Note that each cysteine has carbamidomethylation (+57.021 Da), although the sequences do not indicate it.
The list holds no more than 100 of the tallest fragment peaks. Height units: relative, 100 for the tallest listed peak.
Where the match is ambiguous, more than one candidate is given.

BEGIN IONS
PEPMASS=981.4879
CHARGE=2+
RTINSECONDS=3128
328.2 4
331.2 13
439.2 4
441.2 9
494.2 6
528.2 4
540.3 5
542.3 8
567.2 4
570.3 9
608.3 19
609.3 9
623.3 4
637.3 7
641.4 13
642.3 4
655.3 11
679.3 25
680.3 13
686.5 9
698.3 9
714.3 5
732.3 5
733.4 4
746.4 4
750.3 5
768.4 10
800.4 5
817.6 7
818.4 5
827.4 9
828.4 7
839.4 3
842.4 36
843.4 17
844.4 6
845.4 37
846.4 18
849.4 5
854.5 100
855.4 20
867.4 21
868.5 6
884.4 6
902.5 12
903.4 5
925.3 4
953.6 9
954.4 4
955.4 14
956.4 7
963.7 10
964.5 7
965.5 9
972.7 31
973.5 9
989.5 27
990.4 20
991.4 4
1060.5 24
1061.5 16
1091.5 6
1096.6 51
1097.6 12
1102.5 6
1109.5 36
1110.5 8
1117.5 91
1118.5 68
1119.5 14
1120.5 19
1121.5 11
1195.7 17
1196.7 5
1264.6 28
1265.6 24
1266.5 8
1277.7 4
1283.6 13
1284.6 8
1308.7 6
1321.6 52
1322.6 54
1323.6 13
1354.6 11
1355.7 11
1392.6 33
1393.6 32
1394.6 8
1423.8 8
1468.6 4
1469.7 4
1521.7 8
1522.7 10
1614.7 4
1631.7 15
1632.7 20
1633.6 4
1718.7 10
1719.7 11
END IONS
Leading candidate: VLDLEAGFGAFYANYSPK, probability 99%
Modifications: none; Molecular formula: C93H132N20O27; Precursor mass error: +2.1 ppm; Matched intensity: 58%; Bonds covered: 14 of 17; Measured neutral mass: 1960.961 Da; Termini: one end was not made by the enzyme; Order not shown by the fragments: V1-D3, P17-K18
Peak annotations: b3 328.2 | y3 331.2 | b4 441.2 | y4 494.2 | a5 542.3 | b5 570.3 | y5 608.3 | y5 13C 609.3 | b6-H2O 623.3 | b6 641.4 | b6 13C 642.3 | y6 679.3 | b7 698.3 | b8-H2O 827.4 | y7 842.4 | y7 13C 843.4 | b8 845.4 | b8 13C 846.4 | b9-H2O 884.4 | b9 902.5 | b9 13C 903.4 | b10-H2O 955.4 | b10-H2O 13C 956.4 | p-H2O++ 972.7 | y8 989.5 | y8 13C 990.4 | y9 1060.5 | y9 13C 1061.5 | b11-H2O 1102.5 | y10 1117.5 | y10 13C 1118.5 | b11 1120.5 | b11 13C 1121.5 | y11 1264.6 | b12 1283.6 | b12 13C 1284.6 | y12 1321.6 | b13 1354.6 | b13 13C 1355.7 | y13 1392.6 | y13 13C 1393.6 | b14 1468.6 | b14 13C 1469.7 | y14 1521.7 | y14 13C 1522.7 | b15-NH3 1614.7 | b15 1631.7 | b16 1718.7 | b16 13C 1719.7

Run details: Sample details: run type: standard; material: synthetic tryptic peptide pool. The mass spectrometer used was Orbitrap Fusion ETD, with CID as the fragmentation method. Fragment masses are of low resolution, good to about 0.5 m/z. The sample consists of synthetic peptides.